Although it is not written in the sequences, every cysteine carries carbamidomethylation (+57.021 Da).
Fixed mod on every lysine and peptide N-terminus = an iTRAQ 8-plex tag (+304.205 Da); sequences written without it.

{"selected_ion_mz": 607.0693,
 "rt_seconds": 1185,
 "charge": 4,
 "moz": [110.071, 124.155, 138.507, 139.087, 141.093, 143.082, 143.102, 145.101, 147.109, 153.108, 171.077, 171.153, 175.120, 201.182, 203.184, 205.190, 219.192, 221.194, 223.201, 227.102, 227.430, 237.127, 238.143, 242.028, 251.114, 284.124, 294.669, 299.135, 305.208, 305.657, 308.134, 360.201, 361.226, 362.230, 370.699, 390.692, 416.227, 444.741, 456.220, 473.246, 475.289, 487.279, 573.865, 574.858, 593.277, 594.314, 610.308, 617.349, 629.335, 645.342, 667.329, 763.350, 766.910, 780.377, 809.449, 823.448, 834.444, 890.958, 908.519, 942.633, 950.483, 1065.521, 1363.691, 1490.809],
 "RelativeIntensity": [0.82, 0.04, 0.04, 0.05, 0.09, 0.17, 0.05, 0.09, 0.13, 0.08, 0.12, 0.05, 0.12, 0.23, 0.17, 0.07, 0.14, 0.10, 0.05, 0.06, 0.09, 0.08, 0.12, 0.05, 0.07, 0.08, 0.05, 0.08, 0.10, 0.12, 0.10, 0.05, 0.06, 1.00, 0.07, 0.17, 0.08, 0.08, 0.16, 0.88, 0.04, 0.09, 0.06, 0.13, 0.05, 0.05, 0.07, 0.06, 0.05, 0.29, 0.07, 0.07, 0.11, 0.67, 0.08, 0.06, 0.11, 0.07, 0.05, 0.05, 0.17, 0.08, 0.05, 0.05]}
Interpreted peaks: 175.120 [y1], 360.201 [y3], 473.246 [y4], 237.127 [y4(2+)], 610.308 [y5], 305.657 [y5(2+)], 667.329 [y6], 780.377 [y7], 390.692 [y7(2+)], 950.483 [y9], 1065.521 [y10], 834.444 [y13(2+)], 890.958 [y14(2+)], 594.314 [y14(3+)], 362.230 [b1], 475.289 [b2], 645.342 [b4], 766.910 [b10(2+)], 823.448 [b11(2+)], 456.220 [y4-NH3], 593.277 [y5-NH3], 763.350 [y7-NH3], 143.082 [internal P[+15.9949]G-CO], 171.077 [internal P[+15.9949]G], 227.102 [internal P[+15.9949]P[+15.9949]], 251.114 [internal HP[+15.9949]], 284.124 [internal P[+15.9949]P[+15.9949]G], 299.135 [internal P[+15.9949]GQ], 308.134 [internal P[+15.9949]GH], 110.071 [imm(H)]
Leading candidate: GP[+15.9949]P[+15.9949]GP[+15.9949]P[+15.9949]GKDGLP[+15.9949]GHP[+15.9949]GQR, probability 0.75

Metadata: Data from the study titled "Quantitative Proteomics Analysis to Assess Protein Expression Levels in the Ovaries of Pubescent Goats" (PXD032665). The sample was taken from Capra hircus. Sample details: strain: Anhui white goat; material: ovary; itraq mix: prepubertal and pubertal ovaries. Enzyme used for proteolysis: trypsin. Data acquired on Q Exactive HF.